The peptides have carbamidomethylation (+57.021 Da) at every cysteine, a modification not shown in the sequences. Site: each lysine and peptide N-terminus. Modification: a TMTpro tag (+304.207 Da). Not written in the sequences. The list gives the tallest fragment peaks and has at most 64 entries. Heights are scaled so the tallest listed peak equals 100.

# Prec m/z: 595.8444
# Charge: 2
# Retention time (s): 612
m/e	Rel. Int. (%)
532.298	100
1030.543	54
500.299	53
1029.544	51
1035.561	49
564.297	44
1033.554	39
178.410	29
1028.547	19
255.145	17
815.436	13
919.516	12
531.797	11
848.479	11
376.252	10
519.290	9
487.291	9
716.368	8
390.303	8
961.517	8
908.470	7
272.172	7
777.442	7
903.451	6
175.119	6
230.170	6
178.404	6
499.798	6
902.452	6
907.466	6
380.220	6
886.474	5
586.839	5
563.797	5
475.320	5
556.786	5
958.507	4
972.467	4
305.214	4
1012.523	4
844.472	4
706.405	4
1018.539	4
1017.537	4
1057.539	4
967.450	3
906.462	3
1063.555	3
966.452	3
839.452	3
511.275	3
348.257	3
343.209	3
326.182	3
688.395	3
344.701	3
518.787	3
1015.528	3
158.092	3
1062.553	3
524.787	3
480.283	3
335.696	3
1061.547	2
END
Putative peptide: AVGSSAAAPR
How sure: almost certain, 99%
PTMs: only the fixed ones; Elemental formula: C44[13C]7H88N14[15N]2O16; Calculated mass: 1189.6740 Da; Observed mass: 1189.674 Da; Specificity: one end was not made by the enzyme; Residues whose order the peaks leave open: G3-S5
Peak labels: {"y1": 175.119, "y2": 272.172, "y3": 343.209, "y8": 716.368, "y9": 815.436, "b1": 376.252, "b2": 475.320, "b5": 706.405, "b6": 777.442, "b7": 848.479, "b8": 919.516, "y1-17": 158.092, "y2-17": 255.145, "y3-17": 326.182, "b5-18": 688.395, "a1": 348.257, "parent-18(2+)": 586.839, "tag ion": 305.214}

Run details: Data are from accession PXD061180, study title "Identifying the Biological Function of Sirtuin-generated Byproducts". The sample originates from Homo sapiens. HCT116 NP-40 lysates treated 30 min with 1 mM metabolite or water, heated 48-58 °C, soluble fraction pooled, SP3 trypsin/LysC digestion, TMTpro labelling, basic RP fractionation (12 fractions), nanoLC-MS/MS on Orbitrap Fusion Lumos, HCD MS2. Sample conditions: strain: HCT116; material: cell lysate; extract: soluble fraction after 48-58 °C heat gradient; multiplexed treatments: water control, O-acetyl-ADP-ribose, ADP-ribose, nicotinamide, NAD, AMP (1 mM each). The protease here was trypsin. The spectra come from Orbitrap Fusion Lumos, and fragmentation was by HCD.